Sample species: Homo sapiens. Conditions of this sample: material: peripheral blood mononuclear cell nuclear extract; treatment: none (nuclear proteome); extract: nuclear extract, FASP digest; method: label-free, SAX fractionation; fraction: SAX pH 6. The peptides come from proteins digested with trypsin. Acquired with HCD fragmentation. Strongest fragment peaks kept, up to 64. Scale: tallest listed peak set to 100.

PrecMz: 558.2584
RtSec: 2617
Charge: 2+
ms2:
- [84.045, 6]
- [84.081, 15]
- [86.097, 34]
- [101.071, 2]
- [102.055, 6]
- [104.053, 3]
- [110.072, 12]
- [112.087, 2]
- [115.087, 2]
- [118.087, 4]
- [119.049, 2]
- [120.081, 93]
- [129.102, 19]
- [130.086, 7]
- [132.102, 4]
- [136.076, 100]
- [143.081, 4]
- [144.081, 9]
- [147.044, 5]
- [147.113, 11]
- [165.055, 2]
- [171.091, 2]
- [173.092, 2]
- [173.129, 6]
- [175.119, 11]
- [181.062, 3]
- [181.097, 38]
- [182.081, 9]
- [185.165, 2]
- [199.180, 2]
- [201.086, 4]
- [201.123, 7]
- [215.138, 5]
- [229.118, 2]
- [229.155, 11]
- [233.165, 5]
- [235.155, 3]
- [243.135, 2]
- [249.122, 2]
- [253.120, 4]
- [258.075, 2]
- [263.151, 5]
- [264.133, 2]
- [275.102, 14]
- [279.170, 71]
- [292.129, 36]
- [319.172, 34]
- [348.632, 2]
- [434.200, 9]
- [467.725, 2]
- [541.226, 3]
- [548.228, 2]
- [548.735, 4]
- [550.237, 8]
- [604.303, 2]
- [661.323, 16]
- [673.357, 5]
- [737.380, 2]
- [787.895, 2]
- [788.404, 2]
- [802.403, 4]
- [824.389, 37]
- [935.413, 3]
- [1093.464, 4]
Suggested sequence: YQYGGLN[Deamidated]SGR
Est. probability: 99%
Theoretical neutral mass: 1114.5043 Da; Precursor error: -1.9 ppm; Bonds covered: 6 of 9; Protein match: Serine/threonine-protein phosphatase PP1-beta catalytic subunit (PPP1CB, P62140); Organism: Homo sapiens; Residues whose order the peaks leave open: Y1-Q2, G5-L6, S8-G9
Peak labels:
84.05 → imm Q-NH3
86.10 → imm L/I
101.07 → imm Q
112.09 → imm R-NH3
136.08 → imm Y
175.12 → y1
201.12 → internal-LN[Deamidated]-CO
229.12 → internal-LN[Deamidated]
264.13 → a2
275.10 → b2-NH3
292.13 → b2
319.17 → y3
434.20 → y4
467.73 → y9-H2O++
604.30 → y6
661.32 → y7
824.39 → y8
935.41 → y9-NH3